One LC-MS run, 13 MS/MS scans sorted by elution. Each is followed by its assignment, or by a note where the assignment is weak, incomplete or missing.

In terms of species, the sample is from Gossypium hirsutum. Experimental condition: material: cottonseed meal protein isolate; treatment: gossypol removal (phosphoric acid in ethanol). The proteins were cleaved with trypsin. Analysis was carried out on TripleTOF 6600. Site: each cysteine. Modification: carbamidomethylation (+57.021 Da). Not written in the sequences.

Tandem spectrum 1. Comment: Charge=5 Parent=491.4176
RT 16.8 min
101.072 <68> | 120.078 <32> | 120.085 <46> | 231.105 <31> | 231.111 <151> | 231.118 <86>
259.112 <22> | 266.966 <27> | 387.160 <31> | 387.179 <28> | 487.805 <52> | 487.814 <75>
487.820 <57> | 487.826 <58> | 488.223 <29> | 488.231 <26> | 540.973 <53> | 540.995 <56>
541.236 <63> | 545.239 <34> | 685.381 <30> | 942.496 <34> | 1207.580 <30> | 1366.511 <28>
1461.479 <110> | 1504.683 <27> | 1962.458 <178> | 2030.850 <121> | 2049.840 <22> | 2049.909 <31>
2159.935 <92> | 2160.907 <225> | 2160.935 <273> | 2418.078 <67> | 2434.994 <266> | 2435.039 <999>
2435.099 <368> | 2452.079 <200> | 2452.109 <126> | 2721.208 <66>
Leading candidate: QFQECQQHCHQQEQRPER
How sure: 60%
Competing matches: other, probability 40%
Peak labels: 101.072 a1, 120.078 imm(F), 259.112 b2-17, 387.160 b3-17, 487.814 parent-18^5, 685.381 y5, 1207.580 y9, 1366.511 b10-17, 1504.683 y11, 2049.840 y15, 2159.935 y16-18, 2160.907 y16-17

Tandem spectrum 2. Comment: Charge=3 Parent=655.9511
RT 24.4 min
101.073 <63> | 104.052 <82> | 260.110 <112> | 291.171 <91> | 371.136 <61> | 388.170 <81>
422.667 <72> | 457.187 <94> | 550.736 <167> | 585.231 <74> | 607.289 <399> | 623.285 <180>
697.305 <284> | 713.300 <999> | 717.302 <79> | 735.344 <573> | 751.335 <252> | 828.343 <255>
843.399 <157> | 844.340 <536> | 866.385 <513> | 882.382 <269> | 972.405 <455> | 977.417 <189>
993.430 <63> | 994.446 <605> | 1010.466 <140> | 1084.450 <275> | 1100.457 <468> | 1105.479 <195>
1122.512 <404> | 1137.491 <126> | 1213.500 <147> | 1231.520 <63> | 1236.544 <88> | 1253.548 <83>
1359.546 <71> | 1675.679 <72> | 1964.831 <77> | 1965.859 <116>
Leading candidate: HATM[+15.9949]QQMQQMQGQMGSK
How sure: 98%
Competing matches: none close
Peak labels: 104.052 imm(M), 291.171 y3, 457.187 b4, 550.736 b9^2, 607.289 y6, 713.300 b6, 735.344 y7, 844.340 b7, 866.385 y8, 972.405 b8, 977.417 y9-17, 994.446 y9, 1100.457 b9, 1105.479 y10-17, 1122.512 y10, 1213.500 b10-18, 1231.520 b10, 1253.548 y11, 1359.546 b11, 1675.679 b14

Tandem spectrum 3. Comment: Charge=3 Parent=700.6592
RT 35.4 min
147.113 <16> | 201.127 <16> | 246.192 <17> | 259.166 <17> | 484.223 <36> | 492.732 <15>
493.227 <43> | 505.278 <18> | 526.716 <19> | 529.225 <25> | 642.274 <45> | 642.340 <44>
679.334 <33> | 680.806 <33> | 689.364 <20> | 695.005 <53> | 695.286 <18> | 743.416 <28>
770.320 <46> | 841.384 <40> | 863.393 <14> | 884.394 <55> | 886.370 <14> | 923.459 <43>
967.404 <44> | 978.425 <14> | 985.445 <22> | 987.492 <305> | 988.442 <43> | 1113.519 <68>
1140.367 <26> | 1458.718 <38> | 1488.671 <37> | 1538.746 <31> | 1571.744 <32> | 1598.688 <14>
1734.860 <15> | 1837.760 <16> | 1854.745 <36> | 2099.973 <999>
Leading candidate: [+42.0106]-ADHYLQNTQPM[+15.9949]THQMVK
How sure: 95%
Competing matches: none close
Peak labels: 147.113 y1, 484.223 b8-18^2, 493.227 b8^2, 505.278 y4, 642.340 y5, 679.334 parent-64^3, 884.394 b7, 985.445 b8, 987.492 y8, 1571.744 y13, 1734.860 y14, 1837.760 b15-17, 2099.973 parent

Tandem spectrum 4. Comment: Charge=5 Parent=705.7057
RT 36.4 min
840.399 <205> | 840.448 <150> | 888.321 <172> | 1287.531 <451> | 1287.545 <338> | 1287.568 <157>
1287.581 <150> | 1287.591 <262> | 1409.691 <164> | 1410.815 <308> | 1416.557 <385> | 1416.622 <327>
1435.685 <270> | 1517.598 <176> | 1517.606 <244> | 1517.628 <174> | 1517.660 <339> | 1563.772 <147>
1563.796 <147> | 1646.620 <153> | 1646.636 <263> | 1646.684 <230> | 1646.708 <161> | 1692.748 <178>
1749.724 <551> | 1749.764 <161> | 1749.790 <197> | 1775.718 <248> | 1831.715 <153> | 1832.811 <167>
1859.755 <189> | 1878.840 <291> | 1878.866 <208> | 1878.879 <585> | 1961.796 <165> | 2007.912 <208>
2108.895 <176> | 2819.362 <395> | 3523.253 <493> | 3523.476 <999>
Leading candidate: REREEEAEEEETEEGEQEQSHNPFHFHR
How sure: 90%
Competing matches: none close
Peak labels: 1287.545 b10, 1435.685 y11, 1517.628 b12, 1646.684 b13, 1692.748 y13, 1749.790 y14, 1775.718 b14, 1878.840 y15, 1961.796 b16, 2108.895 y17

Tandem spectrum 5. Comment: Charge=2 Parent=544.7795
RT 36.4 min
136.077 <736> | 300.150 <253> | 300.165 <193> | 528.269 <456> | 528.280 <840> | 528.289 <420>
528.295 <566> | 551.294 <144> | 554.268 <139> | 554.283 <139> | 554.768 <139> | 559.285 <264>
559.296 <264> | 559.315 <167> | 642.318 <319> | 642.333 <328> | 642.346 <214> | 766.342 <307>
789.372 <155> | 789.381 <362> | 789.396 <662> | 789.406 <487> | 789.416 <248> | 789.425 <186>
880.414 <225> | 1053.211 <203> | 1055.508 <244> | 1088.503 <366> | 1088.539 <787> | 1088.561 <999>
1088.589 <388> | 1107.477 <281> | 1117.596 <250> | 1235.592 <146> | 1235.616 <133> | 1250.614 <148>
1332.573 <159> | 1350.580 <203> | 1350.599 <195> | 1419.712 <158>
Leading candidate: ADIFNPQAGR
How sure: 90%
Competing matches: none close
Peak labels: 300.150 b3, 528.289 y5, 642.333 y6, 789.396 y7

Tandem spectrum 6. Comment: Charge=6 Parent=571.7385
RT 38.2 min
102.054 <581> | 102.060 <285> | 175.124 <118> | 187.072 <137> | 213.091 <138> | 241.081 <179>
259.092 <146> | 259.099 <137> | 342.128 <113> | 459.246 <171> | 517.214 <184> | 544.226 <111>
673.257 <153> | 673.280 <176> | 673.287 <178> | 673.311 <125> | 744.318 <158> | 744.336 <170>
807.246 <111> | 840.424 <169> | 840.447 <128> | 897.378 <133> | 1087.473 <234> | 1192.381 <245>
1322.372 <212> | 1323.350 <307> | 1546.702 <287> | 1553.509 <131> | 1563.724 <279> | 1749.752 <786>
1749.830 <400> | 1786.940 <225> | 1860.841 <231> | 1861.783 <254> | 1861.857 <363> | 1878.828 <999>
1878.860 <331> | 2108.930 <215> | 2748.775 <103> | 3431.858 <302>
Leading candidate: GEREEEAEEEETEEGEQEQSHNPFHFHR
How sure: 90%
Competing matches: none close
Peak labels: 102.054 imm(E), 187.072 b2, 459.246 y3, 840.424 y6, 1546.702 y12-17, 1563.724 y12, 1860.841 y15-18, 1861.783 y15-17, 1861.857 y15-18 iso1, 1878.828 y15, 2108.930 y17

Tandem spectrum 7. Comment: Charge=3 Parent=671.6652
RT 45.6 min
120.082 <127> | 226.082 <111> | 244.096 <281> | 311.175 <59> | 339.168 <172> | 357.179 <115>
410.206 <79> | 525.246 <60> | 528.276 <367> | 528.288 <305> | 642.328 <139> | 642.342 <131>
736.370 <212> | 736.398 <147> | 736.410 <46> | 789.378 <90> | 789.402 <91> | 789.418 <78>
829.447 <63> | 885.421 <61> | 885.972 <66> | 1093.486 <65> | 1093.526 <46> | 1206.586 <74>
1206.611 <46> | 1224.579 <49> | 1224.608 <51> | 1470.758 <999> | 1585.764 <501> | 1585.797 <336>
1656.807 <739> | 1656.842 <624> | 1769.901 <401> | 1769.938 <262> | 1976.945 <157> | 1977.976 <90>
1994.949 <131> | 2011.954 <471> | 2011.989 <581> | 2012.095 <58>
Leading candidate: ENLADPERADIFNPQAGR
How sure: 90%
Competing matches: none close
Peak labels: 120.082 imm(F), 226.082 b2-18, 244.096 b2, 339.168 b3-18, 357.179 b3, 410.206 b4-18, 528.288 y5, 642.328 y6, 789.402 y7, 1093.486 b10-18, 1206.586 b11-18, 1224.579 b11, 1470.758 y13, 1585.764 y14, 1656.807 y15, 1769.901 y16

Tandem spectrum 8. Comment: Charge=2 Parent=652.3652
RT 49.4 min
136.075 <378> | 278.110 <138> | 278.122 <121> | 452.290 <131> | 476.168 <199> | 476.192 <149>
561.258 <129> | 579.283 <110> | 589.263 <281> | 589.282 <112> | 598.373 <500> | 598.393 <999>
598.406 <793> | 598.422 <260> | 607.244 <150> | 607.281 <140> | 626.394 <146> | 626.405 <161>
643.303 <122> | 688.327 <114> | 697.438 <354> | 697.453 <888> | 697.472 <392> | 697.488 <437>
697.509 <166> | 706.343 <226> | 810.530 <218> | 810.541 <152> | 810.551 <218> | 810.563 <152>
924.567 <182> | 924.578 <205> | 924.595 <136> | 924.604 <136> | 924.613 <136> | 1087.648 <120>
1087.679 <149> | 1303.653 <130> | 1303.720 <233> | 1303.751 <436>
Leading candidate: ESYNIVPGVVVK
How sure: 90%
Competing matches: none close
Peak labels: 136.075 imm(Y), 452.290 int PGVVV, 589.263 b5-18, 598.393 y6, 607.281 b5, 688.327 b6-18, 697.453 y7, 706.343 b6, 810.541 y8, 924.595 y9, 1087.648 y10, 1303.720 parent

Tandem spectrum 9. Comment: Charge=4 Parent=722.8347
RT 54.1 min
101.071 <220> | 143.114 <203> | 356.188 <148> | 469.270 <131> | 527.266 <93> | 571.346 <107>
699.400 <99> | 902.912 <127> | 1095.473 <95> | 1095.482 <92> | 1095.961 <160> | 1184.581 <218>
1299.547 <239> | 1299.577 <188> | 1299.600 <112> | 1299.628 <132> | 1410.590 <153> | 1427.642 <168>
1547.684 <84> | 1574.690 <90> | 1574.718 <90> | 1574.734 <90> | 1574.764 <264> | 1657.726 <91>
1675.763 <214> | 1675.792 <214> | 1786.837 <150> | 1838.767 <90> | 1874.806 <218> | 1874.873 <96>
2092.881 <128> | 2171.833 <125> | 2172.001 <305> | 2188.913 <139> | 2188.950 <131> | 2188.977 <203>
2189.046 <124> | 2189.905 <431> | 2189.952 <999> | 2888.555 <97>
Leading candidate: GIQGIVMPGCAETFQDSQQWQHQSR
How sure: 90%
Competing matches: none close
Peak labels: 101.071 imm(Q), 356.188 b4, 469.270 b5, 527.266 y4, 902.912 y14^2, 1095.473 y18^2, 1299.577 y10, 1410.590 y11-17, 1427.642 y11, 1574.718 y12, 1657.726 y13-18, 1675.763 y13, 2092.881 y17, 2189.952 y18

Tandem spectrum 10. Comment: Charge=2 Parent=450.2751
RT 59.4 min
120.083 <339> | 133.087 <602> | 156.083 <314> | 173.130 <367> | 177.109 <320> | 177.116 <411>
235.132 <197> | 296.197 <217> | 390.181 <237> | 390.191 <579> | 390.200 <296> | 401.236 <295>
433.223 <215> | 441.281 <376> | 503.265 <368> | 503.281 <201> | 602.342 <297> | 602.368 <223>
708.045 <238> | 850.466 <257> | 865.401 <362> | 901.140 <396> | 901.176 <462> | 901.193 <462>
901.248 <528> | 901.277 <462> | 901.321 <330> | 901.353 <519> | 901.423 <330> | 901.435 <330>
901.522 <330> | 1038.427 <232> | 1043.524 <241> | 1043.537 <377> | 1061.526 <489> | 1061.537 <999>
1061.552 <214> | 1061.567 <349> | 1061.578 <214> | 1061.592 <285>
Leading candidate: unidentified

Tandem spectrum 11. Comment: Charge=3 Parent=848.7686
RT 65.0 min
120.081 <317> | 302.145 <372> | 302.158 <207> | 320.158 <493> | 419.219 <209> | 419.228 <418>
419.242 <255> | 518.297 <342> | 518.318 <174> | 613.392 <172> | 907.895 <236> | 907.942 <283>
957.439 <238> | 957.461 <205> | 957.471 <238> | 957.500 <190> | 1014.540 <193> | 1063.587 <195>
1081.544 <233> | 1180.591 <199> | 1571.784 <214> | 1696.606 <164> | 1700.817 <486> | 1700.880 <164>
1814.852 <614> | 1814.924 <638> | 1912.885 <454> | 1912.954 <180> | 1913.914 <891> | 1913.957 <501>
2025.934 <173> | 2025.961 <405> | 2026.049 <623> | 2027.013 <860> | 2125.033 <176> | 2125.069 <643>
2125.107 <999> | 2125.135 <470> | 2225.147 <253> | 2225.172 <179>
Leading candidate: ATFVVLVNEGNGYVEM[+15.9949]VSPHLPR
How sure: 90%
Competing matches: none close
Peak labels: 120.081 imm(F), 302.145 b3-18, 320.158 b3, 419.228 b4, 518.297 b5, 907.942 y16^2, 957.461 y17^2, 1081.544 y9, 1180.591 y10, 1571.784 y14, 1700.817 y15, 1814.852 y16, 1913.914 y17, 2027.013 y18, 2225.147 y20

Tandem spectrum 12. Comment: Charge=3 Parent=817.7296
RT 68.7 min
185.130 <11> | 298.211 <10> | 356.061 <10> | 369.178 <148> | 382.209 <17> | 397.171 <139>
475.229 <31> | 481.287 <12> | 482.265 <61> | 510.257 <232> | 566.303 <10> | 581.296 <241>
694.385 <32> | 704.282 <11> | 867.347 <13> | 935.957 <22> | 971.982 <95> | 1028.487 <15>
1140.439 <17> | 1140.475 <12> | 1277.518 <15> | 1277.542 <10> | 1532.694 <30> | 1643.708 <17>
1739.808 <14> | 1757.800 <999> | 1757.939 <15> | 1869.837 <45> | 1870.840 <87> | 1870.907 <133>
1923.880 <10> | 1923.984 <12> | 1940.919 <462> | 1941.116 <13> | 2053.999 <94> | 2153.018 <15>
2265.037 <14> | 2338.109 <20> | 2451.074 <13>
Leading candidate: [-17.0265]-QGDIIALPQGVVHWSYNDGNER
How sure: 90%
Competing matches: none close
Peak labels: 185.130 int IA, 298.211 int IIA, 369.178 a4, 382.209 int PQGV, 397.171 b4, 475.229 y4, 482.265 a5, 510.257 b5, 581.296 b6, 694.385 b7, 704.282 y6, 867.347 y7, 935.957 y16^2, 1140.475 y9, 1277.518 y10, 1532.694 y13, 1643.708 y14-17, 1739.808 y15-18, 1757.800 y15, 1870.907 y16, 1923.880 y17-18

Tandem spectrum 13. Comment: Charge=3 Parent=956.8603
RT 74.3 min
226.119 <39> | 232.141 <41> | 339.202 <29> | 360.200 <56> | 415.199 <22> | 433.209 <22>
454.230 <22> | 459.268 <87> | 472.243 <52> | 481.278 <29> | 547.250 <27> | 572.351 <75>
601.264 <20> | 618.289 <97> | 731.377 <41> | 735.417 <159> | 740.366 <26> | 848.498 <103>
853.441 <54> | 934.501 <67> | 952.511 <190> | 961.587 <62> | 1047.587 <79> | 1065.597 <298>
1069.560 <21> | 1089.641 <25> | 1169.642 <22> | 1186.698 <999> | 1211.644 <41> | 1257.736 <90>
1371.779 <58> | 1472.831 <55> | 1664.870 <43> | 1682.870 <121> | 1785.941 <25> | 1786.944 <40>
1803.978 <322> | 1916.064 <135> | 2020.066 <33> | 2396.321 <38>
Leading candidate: QTIEPNGLVLPSFTNAPQLLYIVQGR
How sure: 99%
Competing matches: none close
Peak labels: 226.119 int PQ, 232.141 y2, 339.202 int PQL, 360.200 y3, 433.209 int PSFT, 454.230 b4-18, 459.268 y4, 472.243 b4, 481.278 int PNGLV, 547.250 int PSFTN, 572.351 y5, 618.289 int PSFTNA, 735.417 y6, 740.366 b7, 848.498 y7, 853.441 b8, 934.501 b9-18, 952.511 b9, 961.587 y8, 1047.587 b10-18, 1065.597 b10, 1089.641 y9, 1186.698 y10, 1257.736 y11, 1371.779 y12, 1472.831 y13, 1664.870 b16-18, 1682.870 b16, 1786.944 y16-17, 1803.978 y16